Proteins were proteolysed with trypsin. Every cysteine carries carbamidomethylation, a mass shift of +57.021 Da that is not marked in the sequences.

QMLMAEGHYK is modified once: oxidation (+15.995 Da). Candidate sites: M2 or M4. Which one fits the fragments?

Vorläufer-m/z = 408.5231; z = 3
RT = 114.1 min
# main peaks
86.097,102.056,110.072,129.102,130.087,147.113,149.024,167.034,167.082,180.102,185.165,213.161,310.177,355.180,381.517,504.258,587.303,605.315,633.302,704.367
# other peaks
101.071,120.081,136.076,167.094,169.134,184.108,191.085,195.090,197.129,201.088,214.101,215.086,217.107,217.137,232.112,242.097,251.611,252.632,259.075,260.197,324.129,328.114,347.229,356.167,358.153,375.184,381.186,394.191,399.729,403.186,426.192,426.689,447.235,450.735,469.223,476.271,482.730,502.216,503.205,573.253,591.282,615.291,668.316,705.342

The modification lies on M4, hence QMLM(ox)AEGHYK. The ions y7^2+ at 426.192 and y8^2+ at 482.730 fit M4 and not M2.

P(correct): 0.99
Fragment annotation:
86.097 L/I immonium
504.258 y4
355.180 b3-H2O
129.102 y1-H2O
147.113 y1
130.087 y1-NH3
110.072 H immonium
102.056 E immonium
310.177 y2
633.302 y5
482.730 y8^2+
136.076 Y immonium
502.216 b4-H2O
426.192 y7^2+
615.291 y5-H2O
101.071 a1
503.205 b4-NH3
242.097 b2-H2O
573.253 b5-H2O
450.735 y8-CH4SO^2+
252.632 y4^2+
356.167 b3-NH3
358.153 int GHY
394.191 y7-CH4SO^2+
232.112 a2
447.235 y3
324.129 int EGH